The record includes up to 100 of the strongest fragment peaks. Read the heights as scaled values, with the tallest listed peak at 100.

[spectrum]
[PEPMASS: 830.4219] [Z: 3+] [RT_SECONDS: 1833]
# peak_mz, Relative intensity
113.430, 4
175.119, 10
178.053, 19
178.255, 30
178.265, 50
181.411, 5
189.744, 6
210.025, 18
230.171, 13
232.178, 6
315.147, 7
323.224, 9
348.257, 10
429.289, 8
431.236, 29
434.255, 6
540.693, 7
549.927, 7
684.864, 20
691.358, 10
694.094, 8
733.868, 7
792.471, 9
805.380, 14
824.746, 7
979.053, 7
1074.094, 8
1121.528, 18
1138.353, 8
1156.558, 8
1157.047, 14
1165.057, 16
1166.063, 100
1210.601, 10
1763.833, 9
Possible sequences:
- (+304.21)-EQESEVDMK(+304.21)SATDNAAR (fairly confident, 90%)
Monoisotopic mass: 2488.2361 Da; Error: +3.1 ppm; Protein match: NADH dehydrogenase [ubiquinone] iron-sulfur protein 8, mitochondrial (Ndufs8, Q8K3J1); Location: 43-59; Taxon: Mus musculus
Fragment annotation:
y(1) 175.119
y(4) 431.236
b(1) 434.255
y(10)²⁺ 684.864
b(3) 691.358
y(11)-NH3²⁺ 733.868
y(8) 805.380
prec-NH3³⁺ 824.746
b(7) 1121.528

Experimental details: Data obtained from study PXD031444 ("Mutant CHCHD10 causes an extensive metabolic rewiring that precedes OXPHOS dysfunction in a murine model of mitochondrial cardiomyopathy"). Taxon: Mus musculus. Heart tissue was minced, homogenized and lysed in 9 M urea, 50 mM Tris pH 8 with phosphatase and protease inhibitors. LC-MS/MS was run on an Orbitrap Fusion Lumos. Sample conditions: material: heart. Protease: trypsin. Mass spectrometer: Orbitrap Fusion Lumos. Fragmentation method: HCD.